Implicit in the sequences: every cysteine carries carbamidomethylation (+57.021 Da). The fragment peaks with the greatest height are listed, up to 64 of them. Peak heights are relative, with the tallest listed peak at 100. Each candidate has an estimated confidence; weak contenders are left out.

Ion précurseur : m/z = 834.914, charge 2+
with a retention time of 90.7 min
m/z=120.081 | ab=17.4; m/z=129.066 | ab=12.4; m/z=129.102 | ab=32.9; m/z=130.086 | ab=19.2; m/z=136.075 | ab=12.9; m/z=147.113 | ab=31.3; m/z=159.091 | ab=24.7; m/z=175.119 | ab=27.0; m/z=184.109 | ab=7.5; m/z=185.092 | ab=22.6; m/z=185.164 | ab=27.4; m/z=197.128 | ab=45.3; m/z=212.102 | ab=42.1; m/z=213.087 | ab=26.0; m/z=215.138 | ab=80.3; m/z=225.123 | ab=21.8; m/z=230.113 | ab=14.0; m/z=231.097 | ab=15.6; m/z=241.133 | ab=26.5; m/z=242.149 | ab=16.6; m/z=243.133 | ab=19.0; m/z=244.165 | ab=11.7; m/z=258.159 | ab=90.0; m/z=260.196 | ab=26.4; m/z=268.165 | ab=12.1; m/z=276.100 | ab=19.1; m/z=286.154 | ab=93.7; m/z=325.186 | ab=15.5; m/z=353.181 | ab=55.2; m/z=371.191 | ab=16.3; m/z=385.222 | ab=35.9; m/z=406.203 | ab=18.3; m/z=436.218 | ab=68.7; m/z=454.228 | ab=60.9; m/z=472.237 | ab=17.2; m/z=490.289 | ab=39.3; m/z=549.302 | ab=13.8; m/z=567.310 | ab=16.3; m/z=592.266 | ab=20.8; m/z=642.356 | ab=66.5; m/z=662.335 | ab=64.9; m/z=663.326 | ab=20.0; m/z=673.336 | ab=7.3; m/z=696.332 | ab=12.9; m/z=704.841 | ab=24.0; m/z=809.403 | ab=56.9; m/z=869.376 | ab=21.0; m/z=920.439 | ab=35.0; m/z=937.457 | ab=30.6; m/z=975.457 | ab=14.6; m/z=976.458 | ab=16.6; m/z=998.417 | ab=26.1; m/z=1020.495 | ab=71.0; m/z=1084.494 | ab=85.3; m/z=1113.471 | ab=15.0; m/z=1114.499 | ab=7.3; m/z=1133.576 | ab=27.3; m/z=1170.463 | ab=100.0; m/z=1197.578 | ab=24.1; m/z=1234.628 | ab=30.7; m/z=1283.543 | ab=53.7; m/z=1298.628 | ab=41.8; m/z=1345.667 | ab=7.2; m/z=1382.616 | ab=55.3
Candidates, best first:
- EIQTIM[+15.9949]QFGDTEIK	0.99
Mods: oxidation on M6
Molecular formula: C72H117N17O26S
Matched intensity: 45%
Backbone bonds with an ion: 10 of 13
Protein: Heat shock 70 kDa protein 12A (Hspa12a, Q8K0U4)
Location: 641-654
Species: Mus musculus
Measured neutral mass: 1667.813 Da
Residues the ladder does not order: E1-I2, G9-D10, T11-E12
Peak assignments: 120.081 [Imm-F] | 129.102 [y(1)-H2O] | 130.086 [y(1)-NH3] | 147.113 [y(1)] | 215.138 [a(2)] | 225.123 [b(2)-H2O] | 243.133 [b(2)] | 260.196 [y(2)] | 353.181 [b(3)-H2O] | 371.191 [b(3)] | 454.228 [b(4)-H2O] | 472.237 [b(4)] | 490.289 [y(4)] | 567.310 [b(5)-H2O] | 662.335 [y(6)] | 704.841 [y(12)-H2O++] | 809.403 [y(7)] | 920.439 [y(8)-NH3] | 937.457 [y(8)] | 1020.495 [y(9)-CH4SO] | 1084.494 [y(9)] | 1133.576 [y(10)-CH4SO] | 1197.578 [y(10)] | 1234.628 [y(11)-CH4SO] | 1298.628 [y(11)]
Probable co-eluting peptide: WVVIGDENYGEGSSR (2+), giving 175.119 [y(1)] | 286.154 [b(2)] | 385.222 [b(3)] | 406.203 [y(4)] | 592.266 [y(6)] | 869.376 [y(8)] | 998.417 [y(9)] | 1170.463 [y(11)] | 1283.543 [y(12)] | 1382.616 [y(13)]

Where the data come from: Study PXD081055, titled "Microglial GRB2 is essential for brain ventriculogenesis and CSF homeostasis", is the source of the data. In terms of species, the sample is from Mus musculus. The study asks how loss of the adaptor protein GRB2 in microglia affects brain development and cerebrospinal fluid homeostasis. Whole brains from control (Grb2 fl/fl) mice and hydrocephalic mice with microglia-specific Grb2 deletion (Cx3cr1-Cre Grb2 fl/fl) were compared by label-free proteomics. Recorded for this sample: material: whole brain; genotype: wild type (Grb2 fl/fl control). The sample was digested using trypsin. Recorded with HCD fragmentation (instrument: Q Exactive Plus).